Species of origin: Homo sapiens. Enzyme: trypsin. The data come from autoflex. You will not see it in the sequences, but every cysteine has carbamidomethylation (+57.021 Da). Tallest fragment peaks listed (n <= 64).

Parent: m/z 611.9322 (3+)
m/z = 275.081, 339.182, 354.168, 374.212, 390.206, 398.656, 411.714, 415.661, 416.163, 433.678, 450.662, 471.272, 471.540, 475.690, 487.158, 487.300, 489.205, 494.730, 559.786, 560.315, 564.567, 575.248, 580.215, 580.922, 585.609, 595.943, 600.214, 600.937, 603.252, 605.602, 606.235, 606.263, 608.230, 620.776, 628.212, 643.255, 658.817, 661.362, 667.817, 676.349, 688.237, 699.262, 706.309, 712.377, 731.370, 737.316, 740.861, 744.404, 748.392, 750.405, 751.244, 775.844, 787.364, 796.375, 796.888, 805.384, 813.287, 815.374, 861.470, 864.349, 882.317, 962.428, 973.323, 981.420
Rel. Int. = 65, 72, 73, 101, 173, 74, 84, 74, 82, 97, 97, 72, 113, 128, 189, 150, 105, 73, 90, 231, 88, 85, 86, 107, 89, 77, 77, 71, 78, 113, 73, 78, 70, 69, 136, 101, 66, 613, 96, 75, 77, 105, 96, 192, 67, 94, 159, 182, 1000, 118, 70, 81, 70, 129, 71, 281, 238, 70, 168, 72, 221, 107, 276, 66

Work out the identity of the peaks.
390.206 y3 +NTR, 560.315 y5 +GL, 661.362 y6 +T, 748.392 y7 +S, 861.470 y8 +L, 275.081 b3 +GGC, 628.212 b6 +SEH, 699.262 b7 +A, 813.287 b8 +N, 973.323 b9 +C, 487.158 b9++, 731.370 y7-NH3, 600.214 a6, 606.263 precursor-NH3+++

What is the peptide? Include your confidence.
GGCSEHANCLSTGLNTR (0.99)

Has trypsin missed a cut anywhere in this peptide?
Count: 0.